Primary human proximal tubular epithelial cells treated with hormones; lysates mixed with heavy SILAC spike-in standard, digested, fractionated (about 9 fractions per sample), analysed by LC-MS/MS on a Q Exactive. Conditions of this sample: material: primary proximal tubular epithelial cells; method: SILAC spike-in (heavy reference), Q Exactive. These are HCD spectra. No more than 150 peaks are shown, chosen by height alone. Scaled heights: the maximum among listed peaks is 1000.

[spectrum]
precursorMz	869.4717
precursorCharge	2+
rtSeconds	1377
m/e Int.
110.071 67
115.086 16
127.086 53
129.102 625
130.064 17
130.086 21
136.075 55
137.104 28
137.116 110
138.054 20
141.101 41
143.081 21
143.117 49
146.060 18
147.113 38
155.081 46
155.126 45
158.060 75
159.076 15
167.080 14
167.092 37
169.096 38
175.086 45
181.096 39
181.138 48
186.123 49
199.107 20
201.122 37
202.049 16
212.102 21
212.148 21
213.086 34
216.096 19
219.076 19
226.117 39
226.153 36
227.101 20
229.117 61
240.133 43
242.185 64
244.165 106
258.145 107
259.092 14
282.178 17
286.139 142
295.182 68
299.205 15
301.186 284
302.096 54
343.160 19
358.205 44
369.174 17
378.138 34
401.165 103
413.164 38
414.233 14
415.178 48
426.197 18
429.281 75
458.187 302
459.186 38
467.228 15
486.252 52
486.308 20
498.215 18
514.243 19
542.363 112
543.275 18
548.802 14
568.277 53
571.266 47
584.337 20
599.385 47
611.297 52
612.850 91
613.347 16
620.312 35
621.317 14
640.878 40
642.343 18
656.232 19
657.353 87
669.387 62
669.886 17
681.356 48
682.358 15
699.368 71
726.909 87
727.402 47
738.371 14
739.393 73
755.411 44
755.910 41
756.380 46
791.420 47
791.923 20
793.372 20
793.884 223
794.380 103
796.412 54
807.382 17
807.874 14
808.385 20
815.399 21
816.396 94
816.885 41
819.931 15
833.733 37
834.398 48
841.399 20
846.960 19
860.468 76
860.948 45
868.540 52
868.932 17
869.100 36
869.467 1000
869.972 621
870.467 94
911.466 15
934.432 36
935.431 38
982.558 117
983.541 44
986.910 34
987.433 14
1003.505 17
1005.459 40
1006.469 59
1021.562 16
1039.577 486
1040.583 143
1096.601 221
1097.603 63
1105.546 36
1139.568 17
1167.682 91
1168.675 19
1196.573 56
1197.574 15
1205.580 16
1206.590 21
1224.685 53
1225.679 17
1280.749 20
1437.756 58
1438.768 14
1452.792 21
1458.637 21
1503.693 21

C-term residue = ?
The residue is lysine (K).

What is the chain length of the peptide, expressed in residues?
The peptide is 16 residues long.

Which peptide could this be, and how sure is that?
[Carbamyl]-LEGDLKGPEVDIKGPK
Probability correct: 99%

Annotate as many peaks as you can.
{"147.113": "y1", "244.165": "y2", "301.186": "y3", "429.281": "y4", "542.363": "y5", "982.558": "y9", "1039.577": "y10", "1167.682": "y11", "584.337": "y11 2+", "1280.749": "y12", "640.878": "y12 2+", "1452.792": "y14", "726.909": "y14 2+", "791.420": "y15 2+", "286.139": "b2", "343.160": "b3", "458.187": "b4", "571.266": "b5", "699.368": "b6", "756.380": "b7", "1196.573": "b11", "1437.756": "b13", "796.412": "b15 2+", "130.086": "y1-NH3", "226.153": "y2-H2O", "1021.562": "y10-H2O", "681.356": "b6-H2O", "738.371": "b7-H2O", "129.102": "a1", "258.145": "a2", "543.275": "a5", "860.468": "p-H2O 2+", "860.948": "p-NH3 2+", "869.467": "p 2+", "127.086": "GP-CO internal", "155.081": "GP internal", "186.123": "KG internal", "199.107": "PE-CO internal", "201.122": "DL-CO internal", "227.101": "PE internal", "229.117": "DL internal", "242.185": "LK internal", "299.205": "LKG internal", "302.096": "EGD internal", "414.233": "GDLK internal", "415.178": "EGDL internal", "459.186": "b4 isotope", "682.358": "b6-H2O isotope", "791.923": "y15 2+ isotope", "869.972": "p 2+ isotope", "870.467": "p 2+ 2nd isotope", "1040.583": "y10 isotope", "1168.675": "y11 isotope", "1197.574": "b11 isotope", "1438.768": "b13 isotope"}

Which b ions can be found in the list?
b2, b3, b4, b5, b6, b7, b11, b13 and b15.

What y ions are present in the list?
y1, y2, y3, y4, y5, y9, y10, y11, y12, y14 and y15.

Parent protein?
Neuroblast differentiation-associated protein AHNAK (AHNAK, Q09666), residues 3568 to 3583.